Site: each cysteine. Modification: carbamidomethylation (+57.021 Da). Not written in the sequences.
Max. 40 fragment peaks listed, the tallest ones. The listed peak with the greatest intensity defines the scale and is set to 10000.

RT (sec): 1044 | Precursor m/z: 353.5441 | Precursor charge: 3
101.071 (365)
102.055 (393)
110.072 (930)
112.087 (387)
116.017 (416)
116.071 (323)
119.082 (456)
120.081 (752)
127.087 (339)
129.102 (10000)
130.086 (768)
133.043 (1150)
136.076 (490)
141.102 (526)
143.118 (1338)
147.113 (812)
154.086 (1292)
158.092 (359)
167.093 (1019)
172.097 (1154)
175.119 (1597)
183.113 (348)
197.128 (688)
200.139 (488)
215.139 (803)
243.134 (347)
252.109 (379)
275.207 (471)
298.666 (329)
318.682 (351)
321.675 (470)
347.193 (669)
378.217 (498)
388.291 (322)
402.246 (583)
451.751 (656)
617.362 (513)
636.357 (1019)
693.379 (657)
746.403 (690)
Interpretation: AKLEDNLKK
Reliability: 0.90
Mods: none
Observed mass: 1057.610 Da
Peak annotations:
- y1-H2O, 129.10
- y1, 147.11
- y1-NH3, 130.09
- y6, 746.40
- y5, 617.36
- b2, 200.14
- y2, 275.21
- Imm-E, 102.06
- b2-NH3, 183.11
- y3, 388.29

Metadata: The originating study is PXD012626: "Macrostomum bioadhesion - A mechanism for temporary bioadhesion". The biological source of the sample is Macrostomum lignano. Experimental condition: strain: DV1; material: adhesive footprints. The digestion used trypsin. Tandem mass spectra were obtained on Q Exactive by means of HCD fragmentation.